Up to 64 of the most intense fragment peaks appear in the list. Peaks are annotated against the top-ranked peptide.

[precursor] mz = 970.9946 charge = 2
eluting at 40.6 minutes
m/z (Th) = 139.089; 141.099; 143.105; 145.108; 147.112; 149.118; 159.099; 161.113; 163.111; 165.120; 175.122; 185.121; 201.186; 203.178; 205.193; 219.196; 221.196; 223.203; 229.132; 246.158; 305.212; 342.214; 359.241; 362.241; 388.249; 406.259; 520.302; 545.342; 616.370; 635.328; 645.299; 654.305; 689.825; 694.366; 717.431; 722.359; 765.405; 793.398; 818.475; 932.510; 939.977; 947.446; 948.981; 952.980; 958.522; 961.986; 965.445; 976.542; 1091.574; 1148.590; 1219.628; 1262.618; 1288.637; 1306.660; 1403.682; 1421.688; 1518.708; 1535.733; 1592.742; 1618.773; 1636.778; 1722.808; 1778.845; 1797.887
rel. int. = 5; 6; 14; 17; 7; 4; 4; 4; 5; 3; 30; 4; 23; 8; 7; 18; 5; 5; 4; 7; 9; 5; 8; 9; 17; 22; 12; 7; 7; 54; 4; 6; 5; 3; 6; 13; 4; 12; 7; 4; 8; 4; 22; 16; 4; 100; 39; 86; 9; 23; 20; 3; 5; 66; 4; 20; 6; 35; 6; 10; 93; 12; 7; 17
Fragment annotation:
mz,ion
175.122,y1
229.132,y2-NH3
246.158,y2
305.212,cleaved tag
342.214,y3-NH3
359.241,y3
406.259,b1
520.302,b2
545.342,y5
616.370,y6
635.328,b3
694.366,a4
717.431,y7
722.359,b4
765.405,a5
793.398,b5
818.475,y8
947.446,b7-H2O
958.522,y10-H2O
961.986,p-H2O 2+
965.445,b7
976.542,y10
1091.574,y11
1148.590,y12
1219.628,y13
1288.637,y14-H2O
1306.660,y14
1403.682,y15-H2O
1421.688,y15
1518.708,y16-NH3
1535.733,y16
Proposed peptide: (itraq8)-TNDSAGDGTTTASVLAR
Confidence: very high
Not ruled out: -
Calculated monoisotopic mass: 1939.9754 Da; Error: -0.4 ppm; Matched intensity: 62%; Cleavages seen: 14 of 16; Precursor neutral mass: 1939.975 Da

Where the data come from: Organisms in this study: Lupinus albus and Lupinus mutabilis. Conditions of this sample: material: embryonic axes; time: 96 h in vitro culture; medium: Heller medium. Digestion: trypsin. Acquisition instrument: Q Exactive.